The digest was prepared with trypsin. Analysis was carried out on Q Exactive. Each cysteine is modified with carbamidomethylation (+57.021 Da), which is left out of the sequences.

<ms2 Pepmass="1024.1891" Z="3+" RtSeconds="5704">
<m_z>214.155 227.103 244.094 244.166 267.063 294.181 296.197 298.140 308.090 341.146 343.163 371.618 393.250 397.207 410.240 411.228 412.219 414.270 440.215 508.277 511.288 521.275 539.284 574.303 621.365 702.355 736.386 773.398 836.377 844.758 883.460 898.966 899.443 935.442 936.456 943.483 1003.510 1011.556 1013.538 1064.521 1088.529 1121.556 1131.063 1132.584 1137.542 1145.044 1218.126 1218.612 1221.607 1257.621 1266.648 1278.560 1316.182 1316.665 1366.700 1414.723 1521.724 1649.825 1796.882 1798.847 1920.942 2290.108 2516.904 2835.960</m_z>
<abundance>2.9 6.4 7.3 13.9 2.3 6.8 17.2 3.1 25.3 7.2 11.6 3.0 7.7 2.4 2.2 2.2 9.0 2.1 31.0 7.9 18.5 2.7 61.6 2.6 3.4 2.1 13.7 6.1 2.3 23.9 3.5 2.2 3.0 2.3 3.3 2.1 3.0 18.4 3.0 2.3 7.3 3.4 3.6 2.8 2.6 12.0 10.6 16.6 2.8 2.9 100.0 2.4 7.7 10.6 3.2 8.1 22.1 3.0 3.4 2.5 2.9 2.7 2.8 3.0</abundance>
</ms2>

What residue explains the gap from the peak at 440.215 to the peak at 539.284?
The difference is 99.069, which corresponds to valine (V), residue mass 99.068.

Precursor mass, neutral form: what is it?
Take the m/z, subtract 1.00728, multiply what remains by 3, and you get 3069.545 Da.

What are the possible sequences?
#1 GGEPVVPPVVDLDFKPSSWQYAQCGIPK	99%

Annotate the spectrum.
y2 244.17, y4 414.27, y5 574.30, y6 702.36, y7 773.40, y8 936.46, y9 1064.52, y13 1521.72, y14 1649.83, y15 1796.88, y22²⁺ 1266.65, y23²⁺ 1316.18, b3 244.09, b4 341.15, b5 440.22, b6 539.28, y22-H2O²⁺ 1257.62, b6-H2O 521.28, a5 412.22, a6 511.29, internal EP 227.10, internal VPP 294.18, internal PVV 296.20, internal PVVP 393.25, internal PVVD 411.23, internal PPVVD 508.28, internal PPVVDL 621.37

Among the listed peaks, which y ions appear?
y2, y4, y5, y6, y7, y8, y9, y13, y14, y15, y22 and y23.

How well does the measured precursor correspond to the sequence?
The theoretical m/z is 1024.1829, which gives an error of +6.0 ppm.

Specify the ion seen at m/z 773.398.
m/z 773.398 represents y7, namely the last 7 residues (AQCGIPK), charge 1+.

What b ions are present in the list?
b3, b4, b5 and b6.